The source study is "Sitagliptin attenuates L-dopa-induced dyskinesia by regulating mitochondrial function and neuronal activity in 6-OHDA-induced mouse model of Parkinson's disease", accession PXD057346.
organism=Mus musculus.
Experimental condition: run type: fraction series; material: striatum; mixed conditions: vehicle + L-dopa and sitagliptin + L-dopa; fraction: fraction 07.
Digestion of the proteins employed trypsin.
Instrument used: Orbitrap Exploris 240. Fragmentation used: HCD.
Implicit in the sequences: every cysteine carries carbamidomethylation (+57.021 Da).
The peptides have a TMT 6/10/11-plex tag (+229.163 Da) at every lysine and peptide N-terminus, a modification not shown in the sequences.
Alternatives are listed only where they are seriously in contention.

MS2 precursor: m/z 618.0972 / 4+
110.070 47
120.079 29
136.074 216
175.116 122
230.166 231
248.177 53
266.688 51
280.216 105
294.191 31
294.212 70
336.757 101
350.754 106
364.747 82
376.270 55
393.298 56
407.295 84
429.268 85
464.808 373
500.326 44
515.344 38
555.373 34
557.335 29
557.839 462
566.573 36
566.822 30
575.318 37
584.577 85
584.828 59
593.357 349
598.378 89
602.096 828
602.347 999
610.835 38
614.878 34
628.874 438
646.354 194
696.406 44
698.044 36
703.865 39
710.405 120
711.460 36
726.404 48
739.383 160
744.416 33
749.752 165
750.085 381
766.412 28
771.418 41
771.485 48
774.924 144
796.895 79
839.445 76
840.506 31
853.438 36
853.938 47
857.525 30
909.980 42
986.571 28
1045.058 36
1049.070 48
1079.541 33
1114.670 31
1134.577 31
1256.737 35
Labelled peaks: 175.116 is y1+ +R | 266.688 is y2++ +K | 294.212 is b1++ +K | 350.754 is b2++ +L | 407.295 is b3++ +L | 464.808 is b4++ +D | 500.326 is b5++ +A | 1114.670 is b6+ +D | 557.839 is b6++ | 593.357 is b7++ +A | 1256.737 is b8+ +A | 628.874 is b8++ | 710.405 is b9++ +Y | 774.924 is b10++ +E | 839.445 is b11++ +E | 515.344 is y2-NH3+ | 857.525 is y5-CH4SO+ | 986.571 is y6-CH4SO+ | 766.412 is b10-NH3++ | 602.096 is p-CH4SO++++ | 136.074 is immonium Y | 230.166 is tag ion | 602.347 is p-CH4SO++++ 13C
Top hit: KLLDADAAYEELM(ox)KR
Probability: 99%
Mods: oxidation on M13
Molecular formula: C101[13C]12H188N23[15N]3O32S
Matched intensity: 64%
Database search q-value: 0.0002
Neutral mass: 2468.360 Da